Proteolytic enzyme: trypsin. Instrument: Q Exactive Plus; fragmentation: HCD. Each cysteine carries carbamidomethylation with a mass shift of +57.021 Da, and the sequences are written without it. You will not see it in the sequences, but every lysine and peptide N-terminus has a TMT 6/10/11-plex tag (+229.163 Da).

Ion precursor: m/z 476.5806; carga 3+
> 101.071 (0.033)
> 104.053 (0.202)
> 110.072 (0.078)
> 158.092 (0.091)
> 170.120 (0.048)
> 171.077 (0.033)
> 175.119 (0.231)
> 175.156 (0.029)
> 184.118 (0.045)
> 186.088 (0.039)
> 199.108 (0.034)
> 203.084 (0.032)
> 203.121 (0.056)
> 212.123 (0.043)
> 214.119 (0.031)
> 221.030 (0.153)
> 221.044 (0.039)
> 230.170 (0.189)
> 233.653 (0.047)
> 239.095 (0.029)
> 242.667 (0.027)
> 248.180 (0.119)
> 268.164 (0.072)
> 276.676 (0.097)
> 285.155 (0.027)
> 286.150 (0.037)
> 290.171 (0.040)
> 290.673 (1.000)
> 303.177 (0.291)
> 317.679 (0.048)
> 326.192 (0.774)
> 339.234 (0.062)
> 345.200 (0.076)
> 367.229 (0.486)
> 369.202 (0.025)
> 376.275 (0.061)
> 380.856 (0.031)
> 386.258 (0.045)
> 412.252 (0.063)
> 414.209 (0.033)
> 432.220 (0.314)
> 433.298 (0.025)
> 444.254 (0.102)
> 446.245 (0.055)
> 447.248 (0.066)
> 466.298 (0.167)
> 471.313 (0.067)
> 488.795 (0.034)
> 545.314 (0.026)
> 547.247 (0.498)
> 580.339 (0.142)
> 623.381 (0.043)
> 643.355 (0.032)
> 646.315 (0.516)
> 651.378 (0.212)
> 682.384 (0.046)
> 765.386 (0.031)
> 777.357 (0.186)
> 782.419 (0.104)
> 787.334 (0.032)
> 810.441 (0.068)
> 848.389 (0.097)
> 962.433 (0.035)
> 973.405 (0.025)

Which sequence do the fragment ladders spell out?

The uncharged mass of the precursor at m/z 476.5806 (3+) is 1426.720 Da.

y ions, from the C-terminus, starting at water plus a proton (19.018):
y1 175.119: +156.101 = R
y2 303.177: +128.058 = Q
y3 432.220: +129.043 = E
y4 547.247: +115.027 = D
y5 646.315: +99.068 = V
y6 777.357: +131.042 = M
y7 848.389: +71.032 = A
y8 962.433: +114.044 = N
Step from the final y ion to the whole peptide (MH+): 465.29 = possibly H + V, after taking off the terminal +229.16 (order not shown)

b-ion series, N-terminus onward, starting at 1.007 (a proton):
b1 367.229: +366.222 = H with the terminal +229.16
b2 466.298: +99.069 = V
b3 580.339: +114.041 = N
b4 651.378: +71.039 = A
b5 782.419: +131.041 = M

matched_peptide = HVNAMVDEQR; calculated_mass = 1426.719 Da.

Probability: 0.99
Ion assignments: b3^2+ = 290.673 | b4^2+ = 326.192 | y5 = 646.315 | y4 = 547.247 | b1 = 367.229 | y3 = 432.220 | y2 = 303.177 | y1 = 175.119 | b4 = 651.378 | M immonium = 104.053 | cleaved tag = 230.170 | y6 = 777.357 | b2 = 466.298 | b3 = 580.339 | b5 = 782.419 | y7 = 848.389 | y1-NH3 = 158.092 | H immonium = 110.072 | a1 = 339.234 | b4-NH3^2+ = 317.679 | b2^2+ = 233.653 | b1^2+ = 184.118 | a4 = 623.381 | int(NA) = 186.088 | y2-NH3 = 286.150 | y8 = 962.433 | Q immonium = 101.071 | y3-H2O = 414.209 | int(AM) = 203.084 | int(VN) = 214.119 | b5-NH3 = 765.386 | int(VNA) = 285.155